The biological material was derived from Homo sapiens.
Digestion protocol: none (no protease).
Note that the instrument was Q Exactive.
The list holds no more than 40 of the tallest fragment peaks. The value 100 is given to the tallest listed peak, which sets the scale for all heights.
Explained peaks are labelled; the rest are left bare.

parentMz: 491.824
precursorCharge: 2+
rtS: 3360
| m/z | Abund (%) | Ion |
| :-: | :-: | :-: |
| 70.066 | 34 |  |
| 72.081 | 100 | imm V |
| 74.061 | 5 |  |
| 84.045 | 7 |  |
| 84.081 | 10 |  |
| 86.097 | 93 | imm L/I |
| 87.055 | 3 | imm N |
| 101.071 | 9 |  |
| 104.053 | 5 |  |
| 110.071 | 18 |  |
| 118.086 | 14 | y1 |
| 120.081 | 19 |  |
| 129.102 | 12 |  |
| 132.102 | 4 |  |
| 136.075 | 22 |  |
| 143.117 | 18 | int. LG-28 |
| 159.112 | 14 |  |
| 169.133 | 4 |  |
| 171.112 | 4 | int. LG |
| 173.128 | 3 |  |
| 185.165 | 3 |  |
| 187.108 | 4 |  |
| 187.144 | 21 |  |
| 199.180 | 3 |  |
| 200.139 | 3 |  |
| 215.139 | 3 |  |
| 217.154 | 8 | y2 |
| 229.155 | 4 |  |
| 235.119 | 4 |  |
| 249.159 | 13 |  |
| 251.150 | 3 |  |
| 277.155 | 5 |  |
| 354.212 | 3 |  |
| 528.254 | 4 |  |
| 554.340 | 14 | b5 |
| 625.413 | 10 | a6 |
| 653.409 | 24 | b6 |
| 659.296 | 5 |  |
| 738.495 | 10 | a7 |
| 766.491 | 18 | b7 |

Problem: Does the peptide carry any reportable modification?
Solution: No reportable modification.

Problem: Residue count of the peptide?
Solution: A total of 9 residues.

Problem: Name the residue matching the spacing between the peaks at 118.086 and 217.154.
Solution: The residue mass of valine (V) is 99.068, which matches the gap of 99.068.

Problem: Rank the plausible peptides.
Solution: RLLGNVLVV (98%)

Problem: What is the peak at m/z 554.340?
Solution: Identity of m/z 554.340: b5 - the first 5 residues (RLLGN), charge 1+.